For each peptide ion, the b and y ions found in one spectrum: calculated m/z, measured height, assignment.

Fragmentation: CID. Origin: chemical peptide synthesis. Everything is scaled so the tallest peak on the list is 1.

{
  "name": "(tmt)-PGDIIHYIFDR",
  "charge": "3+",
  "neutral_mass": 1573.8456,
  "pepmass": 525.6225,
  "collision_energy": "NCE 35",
  "mz_array": [175.1190, 290.1459, 425.7140, 431.7528, 437.2143, 482.2560, 499.2714, 513.2845, 538.7980, 550.2984, 569.8265, 612.3555, 643.3608, 700.8742, 713.3617, 725.4395, 850.4206, 862.4984, 963.5047],
  "intensity_array": [0.11, 0.01, 0.97, 0.56, 0.16, 0.06, 0.60, 0.28, 0.37, 0.51, 0.15, 0.44, 0.04, 0.50, 0.92, 1.00, 0.26, 0.05, 0.01],
  "assignment": ["y1", "y2", "y6^2", "b6^2", "y3", "y7^2", "b3", "b7^2", "y8^2", "y4", "b8^2", "b4", "b9^2", "b10^2", "y5", "b5", "y6", "b6", "y7"]
}

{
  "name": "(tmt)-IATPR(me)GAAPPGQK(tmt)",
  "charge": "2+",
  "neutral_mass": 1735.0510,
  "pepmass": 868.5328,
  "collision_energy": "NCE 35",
  "mz_array": [343.2543, 376.2757, 414.2914, 477.7821, 504.3343, 515.3391, 539.8322, 561.3558, 562.8405, 588.3585, 611.3669, 612.3918, 616.8693, 658.4086, 661.8907, 680.8986, 697.4093, 755.4613, 782.5086, 826.4984, 839.5300, 897.5355, 910.5671, 954.5570, 981.6043, 1078.6571, 1221.7266, 1232.7313, 1322.7742, 1360.7898, 1393.8113],
  "intensity_array": [0.14, 0.16, 0.14, 0.01, 0.05, 0.28, 0.02, 0.14, 0.05, 0.02, 0.08, 0.08, 0.03, 0.18, 0.05, 0.12, 0.10, 1.00, 0.16, 0.24, 0.12, 0.06, 0.06, 0.29, 0.55, 0.04, 0.11, 0.06, 0.04, 0.14, 0.12],
  "assignment": ["b1", "y1", "b2", "y8^2", "y2", "b3", "b9^2", "y3", "y9^2", "b10^2", "y10^2", "b4", "b11^2", "y4", "y11^2", "b12^2", "y12^2", "y5", "b5", "y6", "b6", "y7", "b7", "y8", "b8", "b9", "y10", "b11", "y11", "b12", "y12"]
}

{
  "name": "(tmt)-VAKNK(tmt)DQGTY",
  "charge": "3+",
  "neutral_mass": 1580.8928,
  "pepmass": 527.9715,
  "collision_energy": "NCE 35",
  "mz_array": [182.0812, 264.6890, 283.1288, 321.7104, 329.2386, 340.1503, 400.2757, 468.2089, 470.7505, 500.3394, 527.7720, 557.8528, 621.8821, 642.4136, 650.3929, 700.9167],
  "intensity_array": [0.17, 0.04, 0.08, 0.17, 0.04, 0.12, 0.08, 0.46, 0.12, 0.79, 0.08, 0.67, 1.00, 0.12, 0.46, 0.33],
  "assignment": ["y1", "b3^2", "y2", "b4^2", "b1", "y3", "b2", "y4", "y6^2", "b5^2", "y7^2", "b6^2", "b7^2", "b4", "b8^2", "b9^2"]
}

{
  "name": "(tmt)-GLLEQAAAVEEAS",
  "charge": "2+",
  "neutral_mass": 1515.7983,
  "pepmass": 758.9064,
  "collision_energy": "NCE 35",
  "mz_array": [400.2757, 435.1722, 513.3598, 534.2406, 605.2777, 642.4024, 676.3148, 770.4610, 841.4981, 875.4105, 912.5352, 983.5723, 1004.4531, 1082.6407, 1211.6833, 1340.7260],
  "intensity_array": [0.06, 0.18, 0.06, 0.12, 0.09, 0.09, 0.06, 0.06, 0.15, 0.03, 0.33, 0.64, 0.03, 1.00, 0.18, 0.03],
  "assignment": ["b2", "y4", "b3", "y5", "y6", "b4", "y7", "b5", "b6", "y9", "b7", "b8", "y10", "b9", "b10", "b11"]
}

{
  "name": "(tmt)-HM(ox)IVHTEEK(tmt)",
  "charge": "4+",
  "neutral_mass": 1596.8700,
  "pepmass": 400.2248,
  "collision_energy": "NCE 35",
  "mz_array": [184.1182, 253.1628, 257.6359, 288.4968, 291.4940, 314.1779, 317.6841, 322.1794, 362.2115, 363.7121, 365.1936, 367.2291, 368.2079, 376.2757, 408.2078, 411.2233, 432.2416, 436.7374, 482.7654, 486.2716, 505.3183, 514.2645, 542.8137, 547.2867, 616.3314, 627.3486, 634.3609, 726.4170, 735.4086],
  "intensity_array": [0.15, 0.04, 0.15, 0.04, 0.07, 0.11, 0.04, 1.00, 0.07, 0.11, 0.56, 0.59, 0.48, 0.52, 0.07, 0.11, 0.41, 0.07, 0.11, 0.26, 0.81, 0.07, 0.22, 0.07, 0.11, 0.04, 0.11, 0.07, 0.04],
  "assignment": ["b1^2", "y2^2", "b2^2", "b5^3", "y5^3", "b3^2", "y3^2", "b6^3", "y7^3", "b4^2", "b7^3", "b1", "y4^2", "y1", "b8^3", "y8^3", "b5^2", "y5^2", "b6^2", "y6^2", "y2", "b2", "y7^2", "b7^2", "y8^2", "b3", "y3", "b4", "y4"]
}

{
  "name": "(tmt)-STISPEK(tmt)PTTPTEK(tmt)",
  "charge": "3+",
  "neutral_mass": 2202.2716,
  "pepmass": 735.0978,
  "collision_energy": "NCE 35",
  "mz_array": [317.2022, 376.2757, 418.2499, 501.7871, 505.3183, 531.3340, 601.3633, 606.3660, 618.3660, 649.8896, 700.4135, 703.4188, 715.4188, 744.9373, 750.9373, 793.4637, 804.4664, 836.9797, 844.4614, 849.9875, 893.5217, 905.5141, 914.5089, 944.0456, 1002.5669, 1201.7192, 1500.8674],
  "intensity_array": [0.05, 0.13, 0.09, 0.01, 0.04, 0.15, 1.00, 0.03, 0.21, 0.03, 0.19, 0.51, 0.14, 0.01, 0.21, 0.20, 0.09, 0.16, 0.21, 0.02, 0.11, 0.06, 0.18, 0.14, 0.52, 0.04, 0.01],
  "assignment": ["b1", "y1", "b2", "y7^2", "y2", "b3", "b7^2", "y3", "b4", "b8^2", "b9^2", "y4", "b5", "y9^2", "b10^2", "y10^2", "y5", "y11^2", "b6", "b12^2", "y12^2", "y6", "b13^2", "y13^2", "y7", "b7", "b10"]
}

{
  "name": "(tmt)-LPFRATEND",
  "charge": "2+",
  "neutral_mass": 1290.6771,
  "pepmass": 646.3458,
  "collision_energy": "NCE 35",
  "mz_array": [248.0877, 343.2543, 372.2419, 377.1303, 407.7605, 426.6960, 440.3070, 458.2843, 475.2223, 478.1780, 522.8056, 549.2151, 579.8271, 587.3754, 705.3162, 743.4766, 852.3846, 915.5613, 949.4374, 1044.6040],
  "intensity_array": [0.03, 0.52, 0.11, 0.02, 0.02, 0.01, 0.07, 0.06, 0.02, 0.01, 0.46, 0.02, 0.82, 0.09, 0.02, 0.02, 0.01, 0.02, 1.00, 0.04],
  "assignment": ["y2", "b1", "b4^2", "y3", "b5^2", "y7^2", "b2", "b6^2", "y8^2", "y4", "b7^2", "y5", "b8^2", "b3", "y6", "b4", "y7", "b6", "y8", "b7"]
}

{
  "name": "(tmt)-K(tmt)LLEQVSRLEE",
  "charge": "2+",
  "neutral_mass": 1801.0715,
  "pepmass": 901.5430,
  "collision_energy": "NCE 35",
  "mz_array": [535.8524, 546.2882, 585.3865, 587.4281, 628.9026, 633.3203, 700.5121, 706.9531, 732.3887, 763.4952, 813.5963, 828.0164, 860.4472, 942.6389, 989.4898, 1070.6974, 1102.5739, 1169.7659, 1215.6580, 1256.7979],
  "intensity_array": [0.23, 0.04, 0.17, 0.30, 0.11, 0.10, 0.16, 0.61, 0.08, 0.22, 0.55, 1.00, 0.37, 0.35, 0.12, 0.19, 0.17, 0.15, 0.29, 0.07],
  "assignment": ["b5^2", "y4", "b6^2", "b1", "b7^2", "y5", "b2", "b8^2", "y6", "b9^2", "b3", "b10^2", "y7", "b4", "y8", "b5", "y9", "b6", "y10", "b7"]
}